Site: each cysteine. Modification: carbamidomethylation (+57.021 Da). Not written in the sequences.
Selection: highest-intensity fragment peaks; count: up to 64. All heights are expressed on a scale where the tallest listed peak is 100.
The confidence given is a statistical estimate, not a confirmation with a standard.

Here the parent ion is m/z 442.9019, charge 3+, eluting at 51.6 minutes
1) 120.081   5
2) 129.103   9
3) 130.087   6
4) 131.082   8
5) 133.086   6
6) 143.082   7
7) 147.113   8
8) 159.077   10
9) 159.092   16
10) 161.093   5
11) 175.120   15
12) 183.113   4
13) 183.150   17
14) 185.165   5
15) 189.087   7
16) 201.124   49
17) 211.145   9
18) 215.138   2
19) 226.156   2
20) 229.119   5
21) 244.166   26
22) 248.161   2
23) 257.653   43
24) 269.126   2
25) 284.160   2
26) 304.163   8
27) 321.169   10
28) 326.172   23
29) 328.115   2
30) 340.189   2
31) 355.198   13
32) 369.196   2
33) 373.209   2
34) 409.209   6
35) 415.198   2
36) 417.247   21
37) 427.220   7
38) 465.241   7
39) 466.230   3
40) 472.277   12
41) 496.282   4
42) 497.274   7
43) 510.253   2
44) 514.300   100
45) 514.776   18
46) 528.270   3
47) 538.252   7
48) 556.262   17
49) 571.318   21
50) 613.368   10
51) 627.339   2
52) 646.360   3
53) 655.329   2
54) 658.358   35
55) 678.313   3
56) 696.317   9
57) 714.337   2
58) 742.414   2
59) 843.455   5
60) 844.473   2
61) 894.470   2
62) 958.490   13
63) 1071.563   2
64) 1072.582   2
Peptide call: GTPLDTEVPLER
Confidence in the match: very high, 99%
Chemical formula: C57H95N15O21 | Monoisotopic mass: 1325.6827 Da | Intensity explained: 47% | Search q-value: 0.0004 | Observed mass: 1325.684 Da
Peak identities:
- 514.300: y4
- 257.653: y4++
- 326.172: int(PLD)
- 417.247: y3
- 556.262: int(PLDTE)
- 175.120: y1
- 958.490: y8
- 613.368: y5
- 159.077: b2
- 696.317: b7-H2O
- 304.163: y2
- 131.082: a2
- 497.274: y4-NH3
- 427.220: int(TPLD)
- 843.455: y7
- 466.230: b5-H2O
- 714.337: b7
- 1071.563: y9
- 655.329: int(PLDTEV)
- 742.414: y6
- 340.189: int(PLE)

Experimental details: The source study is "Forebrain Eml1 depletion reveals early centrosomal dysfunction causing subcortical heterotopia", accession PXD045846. The specimen is from Mus musculus. The study maps the proximity interactome of EML1, a gene linked to subcortical heterotopia, and how it changes with the heterotopia-associated T243A mutation. Neuro2A cells expressing BioID-tagged wild-type EML1 or EML1 T243A, or untransfected control cells, were labelled with biotin, and biotinylated proteins were enriched on streptavidin and identified by LC-MS/MS in three independent sets. Digest: trypsin. Peptides were fragmented with HCD and the spectra were recorded on Q Exactive.